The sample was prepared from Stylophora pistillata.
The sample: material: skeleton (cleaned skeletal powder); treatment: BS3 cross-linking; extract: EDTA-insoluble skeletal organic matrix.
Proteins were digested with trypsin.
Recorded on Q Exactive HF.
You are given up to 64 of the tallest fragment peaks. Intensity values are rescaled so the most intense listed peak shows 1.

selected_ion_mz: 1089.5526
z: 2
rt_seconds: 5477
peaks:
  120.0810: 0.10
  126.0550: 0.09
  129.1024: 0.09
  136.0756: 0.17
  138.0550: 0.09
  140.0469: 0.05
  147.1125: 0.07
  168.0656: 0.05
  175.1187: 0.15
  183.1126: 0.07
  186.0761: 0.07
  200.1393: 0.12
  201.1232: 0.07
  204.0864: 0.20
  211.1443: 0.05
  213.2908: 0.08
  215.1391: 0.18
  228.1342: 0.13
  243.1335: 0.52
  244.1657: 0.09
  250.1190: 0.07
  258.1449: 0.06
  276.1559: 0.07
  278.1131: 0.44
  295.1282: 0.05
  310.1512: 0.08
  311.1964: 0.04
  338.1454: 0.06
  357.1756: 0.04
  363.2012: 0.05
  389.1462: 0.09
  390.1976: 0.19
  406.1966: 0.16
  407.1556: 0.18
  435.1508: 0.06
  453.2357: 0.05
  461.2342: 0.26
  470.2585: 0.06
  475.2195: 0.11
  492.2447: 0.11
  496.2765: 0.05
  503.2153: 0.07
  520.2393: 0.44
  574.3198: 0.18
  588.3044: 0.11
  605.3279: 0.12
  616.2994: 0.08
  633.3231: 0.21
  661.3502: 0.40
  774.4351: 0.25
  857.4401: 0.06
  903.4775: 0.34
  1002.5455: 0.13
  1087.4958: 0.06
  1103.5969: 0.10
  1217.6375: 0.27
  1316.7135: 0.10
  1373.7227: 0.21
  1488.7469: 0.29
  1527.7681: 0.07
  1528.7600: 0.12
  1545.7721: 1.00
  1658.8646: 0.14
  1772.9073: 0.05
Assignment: LEYNIGNGVS(+27.99)TIDLSLANEK (0.80)
Neutral mass: 2177.091 Da
Peaks accounted for: 129.1024 is y1-H2O, 136.0756 is imm Y, 147.1125 is y1, 183.1126 is int(LS-H2O), 200.1393 is int(NI-CO), 201.1232 is int(LS), 215.1391 is a2, 228.1342 is int(NI), 243.1335 is b2, 250.1190 is int(YN-CO), 258.1449 is y2-H2O, 276.1559 is y2, 278.1131 is int(YN), 389.1462 is int(EYN-H2O), 390.1976 is y3, 406.1966 is b3, 407.1556 is int(EYN), 461.2342 is y4, 492.2447 is a4, 503.2153 is b4-NH3, 520.2393 is b4, 574.3198 is y5, 605.3279 is a5, 616.2994 is b5-NH3, 633.3231 is b5, 661.3502 is y6, 774.4351 is y7, 1002.5455 is y9, 1103.5969 is y10, 1488.7469 is y14, 1527.7681 is y15-H2O, 1528.7600 is y15-NH3, 1545.7721 is y15, 1658.8646 is y16, 1772.9073 is y17